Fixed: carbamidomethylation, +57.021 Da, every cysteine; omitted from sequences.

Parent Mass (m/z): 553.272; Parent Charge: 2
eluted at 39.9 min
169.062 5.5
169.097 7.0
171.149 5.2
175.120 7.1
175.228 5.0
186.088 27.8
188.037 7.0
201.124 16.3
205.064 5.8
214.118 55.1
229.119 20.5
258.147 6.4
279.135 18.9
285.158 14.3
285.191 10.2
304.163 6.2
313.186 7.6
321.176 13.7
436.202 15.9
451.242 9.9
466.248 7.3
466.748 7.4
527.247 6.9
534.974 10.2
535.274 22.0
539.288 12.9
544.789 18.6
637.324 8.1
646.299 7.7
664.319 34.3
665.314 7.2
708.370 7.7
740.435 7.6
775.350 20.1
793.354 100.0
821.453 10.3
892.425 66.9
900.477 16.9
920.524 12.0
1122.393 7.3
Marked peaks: y3 = 321.176 | y4 = 436.202 | y5 = 535.274 | y6 = 664.319 | y7 = 793.354 | y8 = 892.425 | b3 = 214.118 | b4 = 313.186 | y6-H2O = 646.299 | y7-H2O = 775.350 | a4 = 285.191 | internal VE-CO = 201.124 | internal VE = 229.119
Call: GGVVEEVDSSK - 99%
Modified residues: none; Theoretical neutral mass: 1104.5299 Da; Cleavages seen: 6 of 10; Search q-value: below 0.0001; Protein: DNA-directed RNA polymerase subunit beta (rpoB, O67762); Location: 802-812; Species: Aquifex aeolicus; Neutral mass: 1104.529 Da; Order not fixed by the main ion series: G1-V3, S9-K11

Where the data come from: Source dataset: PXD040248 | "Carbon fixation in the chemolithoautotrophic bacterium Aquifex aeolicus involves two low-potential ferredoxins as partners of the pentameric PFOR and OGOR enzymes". Origin (species): Aquifex aeolicus. Conditions of this sample: strain: VF5; material: cells; medium: SME mineral medium with thiosulfate under H2/CO2; time: late exponential phase; extract: total protein extract (5% SDS), S-Trap digestion. The proteins were cleaved with trypsin. MS2 spectra: HCD, acquired on Q Exactive.